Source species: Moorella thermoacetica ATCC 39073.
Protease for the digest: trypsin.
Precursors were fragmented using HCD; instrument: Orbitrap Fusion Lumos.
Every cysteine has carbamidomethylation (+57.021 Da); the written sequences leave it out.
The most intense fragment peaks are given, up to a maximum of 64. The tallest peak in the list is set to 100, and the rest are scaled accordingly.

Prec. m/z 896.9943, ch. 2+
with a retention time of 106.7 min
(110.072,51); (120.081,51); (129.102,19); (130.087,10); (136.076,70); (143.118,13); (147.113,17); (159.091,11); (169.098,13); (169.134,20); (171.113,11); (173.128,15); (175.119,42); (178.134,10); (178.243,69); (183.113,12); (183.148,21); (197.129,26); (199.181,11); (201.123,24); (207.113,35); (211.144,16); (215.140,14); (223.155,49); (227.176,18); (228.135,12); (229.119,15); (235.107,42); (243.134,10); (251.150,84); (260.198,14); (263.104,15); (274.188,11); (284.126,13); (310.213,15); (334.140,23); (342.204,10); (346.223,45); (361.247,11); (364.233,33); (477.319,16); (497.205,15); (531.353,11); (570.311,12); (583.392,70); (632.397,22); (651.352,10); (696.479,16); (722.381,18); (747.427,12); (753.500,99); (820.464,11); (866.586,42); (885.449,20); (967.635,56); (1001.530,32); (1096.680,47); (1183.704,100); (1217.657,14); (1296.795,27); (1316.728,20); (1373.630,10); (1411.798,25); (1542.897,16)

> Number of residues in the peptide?
16 residues in total.

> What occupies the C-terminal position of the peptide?
Arginine, R.

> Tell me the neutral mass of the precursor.
By the relation M = (m/z − 1.00728) × 2, M is 1791.974 Da.

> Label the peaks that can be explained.
- y1, 175.12
- y2, 274.19
- y5, 583.39
- y6, 696.48
- y7, 753.50
- y8, 866.59
- y9, 967.64
- y10, 1096.68
- y11, 1183.70
- y12, 1296.80
- b2, 235.11
- b4, 497.21
- a2, 207.11
- int(LG-CO), 143.12
- int(PV-CO), 169.13
- int(LG), 171.11
- int(LS-CO), 173.13
- int(LS-H2O), 183.11
- int(LP-CO), 183.15
- int(PV), 197.13
- int(LS), 201.12
- int(LP), 211.14
- int(TL), 215.14
- int(DL), 229.12
- int(FD), 263.10
- int(LPV), 310.21
- int(AFD), 334.14
- Imm-F, 120.08
- Imm-Y, 136.08

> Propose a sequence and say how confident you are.
YAFDLSETLGLPVIVR, probability 0.99

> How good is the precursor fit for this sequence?
Theory gives m/z 896.9958; the error is then -1.7 ppm.

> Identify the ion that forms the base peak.
m/z 1183.704 corresponds to y11, i.e. the last 11 residues (SETLGLPVIVR), charge 1+.

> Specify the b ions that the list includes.
b2 and b4.